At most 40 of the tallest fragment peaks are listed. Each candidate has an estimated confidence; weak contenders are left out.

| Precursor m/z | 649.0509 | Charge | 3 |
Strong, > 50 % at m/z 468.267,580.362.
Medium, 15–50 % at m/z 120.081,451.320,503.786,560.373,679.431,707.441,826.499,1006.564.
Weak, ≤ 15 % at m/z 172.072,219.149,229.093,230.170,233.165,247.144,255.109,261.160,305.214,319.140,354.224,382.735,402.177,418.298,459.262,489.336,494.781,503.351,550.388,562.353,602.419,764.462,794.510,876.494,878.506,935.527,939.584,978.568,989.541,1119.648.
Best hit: (tmtpro)-LAAFGNGALFVEK(tmtpro) 99%
Precursor mass error: -1.1 ppm
Explained intensity: 71%
Bond coverage: 12 of 12
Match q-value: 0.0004
Annotation: 451.320: y1; 580.362: y2; 679.431: y3; 826.499: y4; 939.584: y5; 418.298: b1; 489.336: b2; 560.373: b3; 707.441: b4; 764.462: b5; 878.506: b6; 935.527: b7; 1006.564: b8; 1119.648: b9; 562.353: y2-18; 989.541: b8-17; 978.568: a8; 172.072: int. GN; 219.149: int. FV-28; 229.093: int. GNG; 233.165: int. LF-28; 247.144: int. FV; 261.160: int. LF; 319.140: int. FGN; 120.081: immonium F; 305.214: cleaved tag

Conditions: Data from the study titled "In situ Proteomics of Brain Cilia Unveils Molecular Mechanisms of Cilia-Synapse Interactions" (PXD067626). The sample is from Mus musculus. The sample: extract: streptavidin-enriched biotinylated proteins; fraction: fraction 11. Protease for the digest: trypsin. Fragmentation mode: HCD.